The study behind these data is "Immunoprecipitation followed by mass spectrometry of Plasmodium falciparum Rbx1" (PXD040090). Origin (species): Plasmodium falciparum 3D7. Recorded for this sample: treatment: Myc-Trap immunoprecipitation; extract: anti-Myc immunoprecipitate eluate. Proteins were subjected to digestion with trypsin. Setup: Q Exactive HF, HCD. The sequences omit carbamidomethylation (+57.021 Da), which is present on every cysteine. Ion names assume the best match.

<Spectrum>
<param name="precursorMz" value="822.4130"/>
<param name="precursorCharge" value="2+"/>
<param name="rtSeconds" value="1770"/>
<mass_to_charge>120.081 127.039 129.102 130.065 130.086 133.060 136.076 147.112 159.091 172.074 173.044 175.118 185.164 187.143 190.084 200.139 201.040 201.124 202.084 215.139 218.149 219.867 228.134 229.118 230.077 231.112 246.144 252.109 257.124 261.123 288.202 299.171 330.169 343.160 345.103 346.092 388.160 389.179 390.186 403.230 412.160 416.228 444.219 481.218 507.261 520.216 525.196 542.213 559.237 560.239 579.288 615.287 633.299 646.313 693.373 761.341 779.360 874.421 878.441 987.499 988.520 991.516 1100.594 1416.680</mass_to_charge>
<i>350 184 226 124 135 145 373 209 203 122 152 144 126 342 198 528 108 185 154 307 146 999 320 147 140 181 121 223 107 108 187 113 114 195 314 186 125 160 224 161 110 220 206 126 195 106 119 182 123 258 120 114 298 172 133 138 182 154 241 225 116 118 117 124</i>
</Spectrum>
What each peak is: 175.118: y1 | 200.139: a2 | 228.134: b2 | 288.202: y2 | 403.230: y3 | 646.313: y5 | 761.341: y6 | 874.421: y7 | 987.499: y8 | 1100.594: y9 | 1416.680: y12
Shortlist:
1. NINSDIIIDENDIR (near certain)
Chemical formula: C68H114N20O27 | Theoretical neutral mass: 1642.8162 Da | Error: -2.9 ppm | Protein match: Cation diffusion facilitator family protein, putative (PF3D7_0715900, Q8IBU1) | Protein positions: 216-229 | Measured neutral mass: 1642.811 Da | Order not shown by the fragments: N1-I2, N3-D5, E10-N11